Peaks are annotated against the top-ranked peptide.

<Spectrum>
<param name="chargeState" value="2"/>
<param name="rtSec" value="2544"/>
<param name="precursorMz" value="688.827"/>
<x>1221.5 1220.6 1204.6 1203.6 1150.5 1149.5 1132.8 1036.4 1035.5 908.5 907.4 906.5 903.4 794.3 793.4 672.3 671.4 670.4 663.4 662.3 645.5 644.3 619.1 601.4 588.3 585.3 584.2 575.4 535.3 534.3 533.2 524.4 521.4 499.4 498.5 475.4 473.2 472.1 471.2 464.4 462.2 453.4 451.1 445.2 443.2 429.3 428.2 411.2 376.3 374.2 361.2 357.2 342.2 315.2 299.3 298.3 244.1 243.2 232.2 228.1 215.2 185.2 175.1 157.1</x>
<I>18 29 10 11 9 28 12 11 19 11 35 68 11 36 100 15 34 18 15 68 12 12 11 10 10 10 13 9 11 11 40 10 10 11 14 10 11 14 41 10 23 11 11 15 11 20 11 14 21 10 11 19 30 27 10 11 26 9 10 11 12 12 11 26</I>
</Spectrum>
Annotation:
mz,ion
175.1,y1 +R
232.2,y2 +G
361.2,y3 +E
462.2,y4 +T
533.2,y5 +A
662.3,y6 +E
793.4,y7 +M
906.5,y8 +L
1035.5,y9 +E
1149.5,y10 +N
575.4,y10++
1220.6,y11 +A
157.1,b1 +[Carbamyl]-L
228.1,b2 +A
342.2,b3 +N
471.2,b4 +E
584.2,b5 +L
445.2,y4-NH3
644.3,y6-H2O
1203.6,y11-NH3
443.2,a4
472.1,b4 M+1
534.3,y5 M+1
663.4,y6 M+1
794.3,y7 M+1
907.4,y8 M+1
1036.4,y9 M+1
1150.5,y10 M+1
1204.6,y11-NH3 M+1
1221.5,y11 M+1
Putative IDs:
1) [Carbamyl]-LANELMEATEGR (prob. 90%)
Elemental formula: C55H93N17O22S; Theoretical neutral mass: 1375.6402 Da; Matched intensity: 62%; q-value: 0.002

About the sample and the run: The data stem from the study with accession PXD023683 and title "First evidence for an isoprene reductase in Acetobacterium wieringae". Sample details: organism: enrichment culture (Acetobacterium wieringae and Comamonas sp.); material: cells; medium: H2/bicarbonate minimal medium; treatment: no isoprene; time: 10 days. Proteins were digested with trypsin. Precursors were fragmented using HCD; instrument: Orbitrap Fusion Lumos. Fragment tolerance: 0.5 m/z.